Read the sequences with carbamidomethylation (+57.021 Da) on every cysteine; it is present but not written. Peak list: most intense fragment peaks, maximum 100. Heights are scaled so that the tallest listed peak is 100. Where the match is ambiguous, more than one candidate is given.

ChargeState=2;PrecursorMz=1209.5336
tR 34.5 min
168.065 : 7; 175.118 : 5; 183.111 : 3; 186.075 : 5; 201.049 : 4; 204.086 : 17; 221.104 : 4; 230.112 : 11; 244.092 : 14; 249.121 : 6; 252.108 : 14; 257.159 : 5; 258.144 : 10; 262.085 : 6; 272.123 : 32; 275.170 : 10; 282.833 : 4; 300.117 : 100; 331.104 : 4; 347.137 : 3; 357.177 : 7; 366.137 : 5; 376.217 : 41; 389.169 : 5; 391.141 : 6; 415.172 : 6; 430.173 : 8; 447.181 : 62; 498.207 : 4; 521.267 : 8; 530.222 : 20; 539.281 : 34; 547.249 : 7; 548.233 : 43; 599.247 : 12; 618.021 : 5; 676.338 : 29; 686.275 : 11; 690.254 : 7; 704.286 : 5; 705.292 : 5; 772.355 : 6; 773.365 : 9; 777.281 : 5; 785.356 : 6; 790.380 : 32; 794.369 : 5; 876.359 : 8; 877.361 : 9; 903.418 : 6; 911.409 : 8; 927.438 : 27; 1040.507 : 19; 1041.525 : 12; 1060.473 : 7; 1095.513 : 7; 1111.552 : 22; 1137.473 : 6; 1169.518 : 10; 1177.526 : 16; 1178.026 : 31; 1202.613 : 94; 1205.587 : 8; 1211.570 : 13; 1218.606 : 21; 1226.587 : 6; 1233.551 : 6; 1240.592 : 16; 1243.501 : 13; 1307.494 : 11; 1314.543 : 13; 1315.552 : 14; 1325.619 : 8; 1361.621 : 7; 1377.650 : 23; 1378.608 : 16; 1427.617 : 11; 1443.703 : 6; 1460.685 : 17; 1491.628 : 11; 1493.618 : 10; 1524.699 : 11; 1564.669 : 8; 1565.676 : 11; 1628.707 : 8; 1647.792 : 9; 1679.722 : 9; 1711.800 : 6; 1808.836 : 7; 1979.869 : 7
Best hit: (fo)-GDVFTCSVM(ox)HEALHNHYTQK (very likely)
Formula: C103H152N30O34S2
Error: -0.1 ppm
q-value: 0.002
Annotation:
  275.170 y2+
  376.217 y3+
  539.281 y4+
  676.338 y5+
  790.380 y6+
  927.438 y7+
  1040.507 y8+
  1111.552 y9+
  1240.592 y10+
  1377.650 y11+
  1524.699 y12+
  201.049 b2+
  300.117 b3+
  447.181 b4+
  548.233 b5+
  1307.494 b11+
  1491.628 b13+
  257.159 y2-H2O+
  258.144 y2-NH3+
  521.267 y4-H2O+
  773.365 y6-NH3+
  1460.685 y12-CH4SO+
  530.222 b5-H2O+
  690.254 b6-H2O+
  777.281 b7-H2O+
  876.359 b8-H2O+
  1243.501 b11-CH4SO+
  1427.617 b13-CH4SO+
  1564.669 b14-CH4SO+
  272.123 a3+
  1177.526 precursor-CH4SO++
  230.112 int(TQ)
  249.121 int(FT)
  252.108 int(HN)
  262.085 int(TC)
  347.137 int(CSV)
  389.169 int(HNH)
  415.172 int(NHY)
  877.361 b8-H2O+ 13C
  1178.026 precursor-CH4SO++ 13C
  1565.676 b14-CH4SO+ 13C

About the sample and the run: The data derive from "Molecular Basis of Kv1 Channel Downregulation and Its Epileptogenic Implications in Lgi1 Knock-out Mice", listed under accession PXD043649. The sample originates from Mus musculus. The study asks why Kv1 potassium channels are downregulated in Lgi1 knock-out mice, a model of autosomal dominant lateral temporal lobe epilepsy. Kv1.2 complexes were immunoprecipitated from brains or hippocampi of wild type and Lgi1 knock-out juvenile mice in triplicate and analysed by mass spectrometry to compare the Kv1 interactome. Sample details: extract: anti-Kv1.2 immunoprecipitate (CHAPS-solubilised). Digestion was done with trypsin. Acquired on Q Exactive.